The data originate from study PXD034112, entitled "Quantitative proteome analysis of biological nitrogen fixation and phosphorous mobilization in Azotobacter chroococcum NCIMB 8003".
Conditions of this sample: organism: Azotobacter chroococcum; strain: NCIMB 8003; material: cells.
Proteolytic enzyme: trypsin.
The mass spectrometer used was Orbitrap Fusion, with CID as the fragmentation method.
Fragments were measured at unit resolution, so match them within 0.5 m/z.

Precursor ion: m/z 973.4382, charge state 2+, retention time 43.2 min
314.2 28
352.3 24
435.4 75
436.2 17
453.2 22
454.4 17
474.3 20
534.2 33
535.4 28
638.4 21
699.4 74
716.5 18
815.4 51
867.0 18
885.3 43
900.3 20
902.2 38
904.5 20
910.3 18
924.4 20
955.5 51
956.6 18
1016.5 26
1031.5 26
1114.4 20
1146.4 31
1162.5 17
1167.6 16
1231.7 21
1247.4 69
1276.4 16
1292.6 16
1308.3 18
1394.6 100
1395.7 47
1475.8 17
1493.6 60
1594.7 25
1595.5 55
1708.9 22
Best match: THITVFTDTDC[Carbamidomethyl]GYC[Carbamidomethyl]QK, probability 0.99
Formula: C82H124N22O29S2 | Error: +14.0 ppm | Intensity explained: 58% | Bond coverage: 10 of 15 | Precursor neutral mass: 1944.862 Da | Residues whose order the peaks leave open: T1-I3, C11-Y13, C14-Q15
Identified fragments: y11 (1394.6) | y3 (435.4) | b6 (699.4) | y10 (1247.4) | y12 (1493.6) | y6 (815.4) | y11 isotope (1395.7) | b5-H2O (534.2) | y9 (1146.4) | b9 (1016.5) | y8 (1031.5) | y13 (1594.7) | b3 (352.3) | b4 (453.2) | y5-NH3 (638.4) | b15++ (900.3) | y12-H2O (1475.8) | y3 isotope (436.2)